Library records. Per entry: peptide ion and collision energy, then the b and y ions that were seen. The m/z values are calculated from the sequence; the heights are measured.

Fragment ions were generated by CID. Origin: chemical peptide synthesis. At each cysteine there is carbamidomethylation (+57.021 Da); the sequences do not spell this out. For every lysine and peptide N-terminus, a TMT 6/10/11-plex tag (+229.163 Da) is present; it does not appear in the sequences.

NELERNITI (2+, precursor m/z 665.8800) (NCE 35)
233.150 9 y2
344.213 21 b1
436.245 68 b5^2+
473.256 82 b2
493.267 73 b6^2+
494.277 53 y8^2+
549.809 99 b7^2+
586.340 88 b3
600.333 71 b8^2+
616.378 63 y5
715.382 100 b4
745.420 23 y6
858.504 67 y7
871.484 8 b5
985.526 6 b6
987.547 22 y8
1098.610 13 b7
1199.658 2 b8

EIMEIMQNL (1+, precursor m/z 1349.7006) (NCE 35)
472.297 13 b2
603.337 23 b3
732.380 86 b4
845.464 100 b5
976.505 72 b6
991.495 1 y8
1104.563 87 b7
1218.606 64 b8

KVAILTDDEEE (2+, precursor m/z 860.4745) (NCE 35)
492.355 13 b5^2+
521.173 3 y4
542.878 8 b6^2+
587.428 9 b1
600.392 61 b7^2+
636.200 1 y5
657.905 100 b8^2+
686.497 9 b2
722.427 56 b9^2+
737.247 2 y6
757.534 16 b3
786.948 83 b10^2+
850.331 2 y7
870.618 14 b4
963.415 1 y8
983.702 16 b5
1084.749 5 b6
1199.776 3 b7
1314.803 3 b8
1443.846 2 b9